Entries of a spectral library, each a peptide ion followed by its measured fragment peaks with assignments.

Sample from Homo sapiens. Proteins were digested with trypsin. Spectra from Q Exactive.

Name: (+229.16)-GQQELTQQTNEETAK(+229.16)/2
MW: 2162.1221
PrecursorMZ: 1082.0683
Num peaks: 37
108.1874 8
108.2164 8
116.2499 10
143.2675 11
144.1156 10
153.9919 10
159.2223 10
186.1525 13
197.4070 11
230.1701 76 whole tag
234.9705 12
240.2182 11
287.1920 21 b1
302.3920 13
361.0806 13
376.2754 54 y1
387.2542 17 a2
415.2503 37 b2
447.3102 17 y2
481.3293 15
490.9147 13
496.0905 12
515.3144 27 a3
543.3082 37 b3
548.3602 21 y3
644.3551 37 a4
672.3510 100 b4
677.4080 18 y4
680.8703 15
785.4328 40 b5
826.4095 14
868.4682 13 b6-H2O
886.4852 25 b6
903.5177 20
1014.5413 20 b7
1394.1595 15
1819.0674 15
Est. probability: 0.99

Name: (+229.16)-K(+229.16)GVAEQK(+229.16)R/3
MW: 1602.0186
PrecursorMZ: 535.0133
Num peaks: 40
110.0709 15
156.1225 18
158.1358 11
173.1492 13
175.1184 32 y1
176.1596 9
230.1695 64 whole tag
248.1801 39
280.2199 9
372.2627 10 b3^2
407.7812 8 b4^2
472.3020 13 b5^2
521.0054 13
522.3330 7
529.0056 10 precursor-H2O^3
587.4279 8 b1
660.4347 26 y3
700.9639 7
715.5215 28 a3
722.4486 7
743.5182 8 b3
860.5120 13 y5
943.5978 15 b5
999.5825 7 y7-NH3
1016.6077 24 y7
1068.6846 8
1088.6873 11
1216.7415 7
1269.7480 12
1275.7678 23
1286.7742 31
1288.7738 47
1292.7966 59
1373.8617 17
1384.8684 11
1427.8752 38
1444.8990 100
1446.9208 26
1542.9905 25
1585.9991 88
Est. probability: 0.99